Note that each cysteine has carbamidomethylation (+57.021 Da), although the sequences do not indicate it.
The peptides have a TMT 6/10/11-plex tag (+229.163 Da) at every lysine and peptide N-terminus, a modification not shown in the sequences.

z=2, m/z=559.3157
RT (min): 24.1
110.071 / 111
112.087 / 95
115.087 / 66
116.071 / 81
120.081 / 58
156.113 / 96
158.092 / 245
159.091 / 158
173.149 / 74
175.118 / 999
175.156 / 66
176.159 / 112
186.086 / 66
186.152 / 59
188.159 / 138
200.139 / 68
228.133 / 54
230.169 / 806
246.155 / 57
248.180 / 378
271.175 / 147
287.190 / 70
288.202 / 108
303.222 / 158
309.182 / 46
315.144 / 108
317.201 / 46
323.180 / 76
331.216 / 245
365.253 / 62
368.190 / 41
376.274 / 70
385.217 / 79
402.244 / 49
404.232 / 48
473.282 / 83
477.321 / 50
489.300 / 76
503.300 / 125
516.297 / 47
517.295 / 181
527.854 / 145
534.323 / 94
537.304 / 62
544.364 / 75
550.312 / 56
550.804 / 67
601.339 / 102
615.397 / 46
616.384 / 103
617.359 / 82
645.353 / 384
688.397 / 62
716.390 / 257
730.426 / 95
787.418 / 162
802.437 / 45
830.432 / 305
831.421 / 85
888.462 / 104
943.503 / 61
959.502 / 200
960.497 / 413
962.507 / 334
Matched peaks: 175.118 (y1 +R) | 288.202 (y2 +L) | 402.244 (y3 +N) | 473.282 (y4 +A) | 601.339 (y5 +Q) | 787.418 (y6 +W) | 331.216 (b1 +T) | 517.295 (b2 +W) | 645.353 (b3 +Q) | 716.390 (b4 +A) | 830.432 (b5 +N) | 158.092 (y1-NH3) | 271.175 (y2-NH3) | 385.217 (y3-NH3) | 303.222 (a1) | 489.300 (a2) | 617.359 (a3) | 688.397 (a4) | 802.437 (a5) | 550.312 (precursor-H2O²⁺) | 550.804 (precursor-NH3²⁺) | 186.086 (internal-AN) | 200.139 (internal-NL-CO) | 228.133 (internal-NL) | 315.144 (internal-WQ) | 112.087 (imm R-NH3) | 159.091 (imm W) | 230.169 (whole tag)
First choice: TWQANLR (confidence 99%)
Modified residues: only the fixed ones | Backbone bonds with an ion: 6 of 6 | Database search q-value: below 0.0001 | Protein match: Eukaryotic translation initiation factor 4E (Eif4e, P63073) | Precursor neutral mass: 1116.617 Da

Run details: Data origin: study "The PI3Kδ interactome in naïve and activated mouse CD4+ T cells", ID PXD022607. Species sampled: Mus musculus. Sample conditions: material: CD4+ T cell blasts; extract: streptavidin affinity purification; mixed: p110δ-AviTag vs control pull-down, unstimulated vs TCR-stimulated. Cleavage enzyme: trypsin. Peptides were fragmented with HCD and the spectra were recorded on Q Exactive Plus.